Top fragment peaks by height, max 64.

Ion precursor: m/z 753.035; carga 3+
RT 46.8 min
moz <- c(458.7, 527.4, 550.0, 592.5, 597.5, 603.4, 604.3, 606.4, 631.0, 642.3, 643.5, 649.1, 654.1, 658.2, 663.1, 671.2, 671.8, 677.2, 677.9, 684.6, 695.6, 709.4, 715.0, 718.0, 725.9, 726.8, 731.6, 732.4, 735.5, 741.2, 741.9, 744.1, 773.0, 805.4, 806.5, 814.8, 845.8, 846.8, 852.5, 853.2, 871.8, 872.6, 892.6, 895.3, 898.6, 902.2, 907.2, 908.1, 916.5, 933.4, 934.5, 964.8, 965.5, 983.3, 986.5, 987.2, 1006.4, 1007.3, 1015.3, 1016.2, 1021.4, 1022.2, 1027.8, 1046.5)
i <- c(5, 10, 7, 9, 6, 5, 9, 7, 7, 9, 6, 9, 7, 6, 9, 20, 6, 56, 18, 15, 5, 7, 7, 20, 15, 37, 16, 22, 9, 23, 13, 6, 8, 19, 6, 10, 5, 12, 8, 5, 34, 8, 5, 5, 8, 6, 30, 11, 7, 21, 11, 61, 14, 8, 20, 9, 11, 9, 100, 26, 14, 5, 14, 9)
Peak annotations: [(527.4, "y5"), (642.3, "y6 +D"), (805.4, "y7 +Y"), (933.4, "y8 +Q"), (1046.5, "y9 +L"), (649.1, "y11(2+) +HL"), (684.6, "y12(2+) +A"), (741.2, "y13(2+) +L"), (814.8, "y14(2+) +M[+15.9949]"), (871.8, "y15(2+) +N"), (907.2, "y16(2+) +A"), (964.8, "y17(2+) +D"), (1015.3, "y18(2+) +T"), (677.2, "y18(3+)"), (550.0, "b10(2+)"), (606.4, "b11(2+) +L"), (663.1, "b12(2+) +L"), (726.8, "b13(2+) +Q"), (1027.8, "b18(2+)"), (718.0, "b13-18(2+)"), (806.5, "y7 iso1"), (934.5, "y8 iso1")]
Matches:
#1 DLTDANM[+15.9949]LAHLLQYDSVHGK (prob. 99%)
Modified residues: oxidation on M7
Monoisotopic mass: 2256.0845 Da
Share of listed intensity explained: 56%
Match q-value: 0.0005
Precursor neutral mass: 2256.083 Da
Order not fixed by the main ion series: D1-L2, S16-H18, G19-K20

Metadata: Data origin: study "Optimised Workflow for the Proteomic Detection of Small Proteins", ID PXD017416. Derived from Bacillus subtilis subsp. subtilis str. 168. Recorded for this sample: strain: 168 trp+; material: cells (intracellular proteins); extract: Lys-C digest; method: LTQ Orbitrap Elite, CID. How were the ions fragmented? By CID. Fragment tolerance: 0.5 m/z.